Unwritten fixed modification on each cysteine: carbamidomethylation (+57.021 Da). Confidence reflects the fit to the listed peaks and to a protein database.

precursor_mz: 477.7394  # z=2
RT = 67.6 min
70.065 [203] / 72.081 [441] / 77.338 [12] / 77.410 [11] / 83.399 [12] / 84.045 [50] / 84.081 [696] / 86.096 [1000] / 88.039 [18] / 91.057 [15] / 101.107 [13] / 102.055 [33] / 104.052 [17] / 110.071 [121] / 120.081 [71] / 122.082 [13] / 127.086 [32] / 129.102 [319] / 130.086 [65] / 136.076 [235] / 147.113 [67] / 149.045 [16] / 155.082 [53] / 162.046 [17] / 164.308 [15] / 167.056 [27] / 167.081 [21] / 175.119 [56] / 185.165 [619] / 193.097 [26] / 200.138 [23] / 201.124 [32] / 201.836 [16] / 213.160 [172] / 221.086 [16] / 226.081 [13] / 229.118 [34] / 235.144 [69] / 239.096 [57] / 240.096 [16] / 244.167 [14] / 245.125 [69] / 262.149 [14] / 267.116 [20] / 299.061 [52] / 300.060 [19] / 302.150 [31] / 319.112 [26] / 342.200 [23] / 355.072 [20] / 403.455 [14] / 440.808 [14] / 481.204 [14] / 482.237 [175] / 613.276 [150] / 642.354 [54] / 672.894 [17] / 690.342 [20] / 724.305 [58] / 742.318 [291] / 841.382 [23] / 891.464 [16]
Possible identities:
1. LVEMGYSR, 0.99
Mods: none
Molecular formula: C41H67N11O13S
Calculated mass: 953.4641 Da
Precursor error: +0.2 ppm
Cleavages seen: 6 of 7
Protein: UvrABC system protein B (uvrB, P94846)
Location: 175-182
Protein's organism: Helicobacter pylori
Neutral mass: 953.464 Da
Fragment ions:
ion	m/z
imm(V)	72.081
imm(E-H2O)	84.045
imm(L/I)	86.096
imm(E)	102.055
imm(M)	104.052
imm(Y)	136.076
y1	175.119
a2	185.165
int(VE-CO)	201.124
b2	213.160
int(VE)	229.118
y2-NH3	245.125
y2	262.149
b3	342.200
y4	482.237
y5	613.276
y6-H2O	724.305
y6	742.318
y7	841.382

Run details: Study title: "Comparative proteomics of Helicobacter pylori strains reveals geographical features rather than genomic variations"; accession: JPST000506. Conditions of this sample: organism: Helicobacter pylori. The protein sample was treated with trypsin for digestion.